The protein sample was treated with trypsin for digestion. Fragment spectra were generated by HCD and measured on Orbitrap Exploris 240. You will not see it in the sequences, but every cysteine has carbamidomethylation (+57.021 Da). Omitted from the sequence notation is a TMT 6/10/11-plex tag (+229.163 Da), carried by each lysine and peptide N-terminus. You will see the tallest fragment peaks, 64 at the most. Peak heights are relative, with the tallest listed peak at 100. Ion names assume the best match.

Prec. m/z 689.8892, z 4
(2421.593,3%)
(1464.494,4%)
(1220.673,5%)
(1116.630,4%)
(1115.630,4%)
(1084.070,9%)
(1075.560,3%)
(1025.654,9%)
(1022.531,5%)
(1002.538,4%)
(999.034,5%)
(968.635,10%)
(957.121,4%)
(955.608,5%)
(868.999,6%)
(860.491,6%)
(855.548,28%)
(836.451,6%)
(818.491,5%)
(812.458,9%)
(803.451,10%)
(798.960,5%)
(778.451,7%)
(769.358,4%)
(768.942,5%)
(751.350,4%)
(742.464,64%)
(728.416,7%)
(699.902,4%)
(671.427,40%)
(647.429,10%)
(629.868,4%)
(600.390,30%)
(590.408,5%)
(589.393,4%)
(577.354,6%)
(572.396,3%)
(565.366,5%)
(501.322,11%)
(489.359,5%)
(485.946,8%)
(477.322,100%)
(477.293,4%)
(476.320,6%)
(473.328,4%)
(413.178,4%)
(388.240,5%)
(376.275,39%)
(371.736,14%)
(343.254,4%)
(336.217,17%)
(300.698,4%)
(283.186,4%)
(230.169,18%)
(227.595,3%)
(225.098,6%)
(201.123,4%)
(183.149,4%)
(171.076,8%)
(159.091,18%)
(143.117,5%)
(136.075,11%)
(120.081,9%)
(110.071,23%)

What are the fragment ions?
ion	m/z
y1	376.28
y2	477.32
y3	590.41
y4	647.43
y6	818.49
y10	1220.67
b2	388.24
b3	501.32
b4	600.39
b5	671.43
b6	742.46
b7	855.55
b8	968.64
b9	1025.65
b13++	768.94
b14++	812.46
b15++	869.00
b20++	1084.07
y3-H2O	572.40
y8-H2O	1002.54
y9-H2O	1115.63
y17-H2O++	999.03
b14-H2O++	803.45
b20-NH3++	1075.56
a3	473.33
internal SI	201.12
internal SH	225.10
internal TSHS	413.18
immonium H	110.07
immonium W	159.09
intact tag	230.17
y9-H2O iso1	1116.63

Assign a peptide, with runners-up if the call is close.
GTIVAALLGWTSHSISDGNGLTK (high)

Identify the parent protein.
Prostaglandin reductase 1 (Ptgr1, Q91YR9), residues 82 to 104.

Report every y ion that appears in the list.
y1, y2, y3, y4, y6 and y10.

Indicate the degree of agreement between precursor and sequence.
The deviation from the calculated m/z of 689.8891 is +0.1 ppm.

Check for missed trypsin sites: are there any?
No, none.